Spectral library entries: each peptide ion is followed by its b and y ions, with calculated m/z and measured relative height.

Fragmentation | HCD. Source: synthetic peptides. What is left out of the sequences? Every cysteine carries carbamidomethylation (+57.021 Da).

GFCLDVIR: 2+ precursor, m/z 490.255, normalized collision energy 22
175.119	74	y1
205.097	279	b2
288.203	75	y2
365.128	374	b3
387.271	92	y3
388.210	999	y6^2
461.744	77	y7^2
478.212	32	b4
502.298	411	y4
593.239	19	b5
615.382	609	y5
692.307	21	b6
775.413	785	y6
805.391	13	b7

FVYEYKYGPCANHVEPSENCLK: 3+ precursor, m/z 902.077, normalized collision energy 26
147.113	161	y1
247.144	593	b2
260.197	127	y2
410.207	249	b3
539.250	391	b4
606.788	271	y10^2
663.809	96	y11^2
702.313	183	b5
815.361	450	b13^2
827.869	329	y14^2
830.408	117	b6
847.398	999	y7
856.380	903	y15^2
864.896	356	b14^2
929.417	562	b15^2
937.912	891	y16^2
976.440	929	y8
993.472	278	b7
1001.959	648	y17^2
1075.509	437	y9
1083.491	737	y18^2
1085.981	217	b18^2
1148.012	182	y19^2
1212.568	97	y10
1223.017	84	b20^2
1229.544	469	y20^2
1492.657	116	b12

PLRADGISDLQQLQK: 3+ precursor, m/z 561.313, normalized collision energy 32
147.113	302	y1
211.144	54	b2
275.171	143	y2
277.158	74	b5^2
305.669	129	b6^2
322.690	14	y5^2
362.211	93	b7^2
367.245	46	b3
379.232	77	y6^2
388.255	181	y3
405.727	112	b8^2
463.241	557	b9^2
480.261	45	y8^2
516.314	244	y4
519.783	52	b10^2
553.309	138	b5
583.812	89	b11^2
610.331	999	b6
644.373	413	y5
647.841	71	b12^2
704.383	30	b13^2
723.415	518	b7
736.397	29	y13^2
757.457	233	y6
792.939	40	y14^2
810.447	93	b8
872.484	219	y7
925.474	566	b9
959.516	376	y8
1038.558	102	b10
1166.616	57	b11
1294.675	17	b12

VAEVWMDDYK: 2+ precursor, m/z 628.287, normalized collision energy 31
147.113	155	y1
171.113	932	b2
300.155	866	b3
310.176	368	y2
399.224	86	b4
425.203	194	y3
429.179	18	y6^2
478.713	17	y7^2
540.230	336	y4
585.303	14	b5
671.271	519	y5
857.350	999	y6
956.418	408	y7
1085.461	367	y8
1156.498	255	y9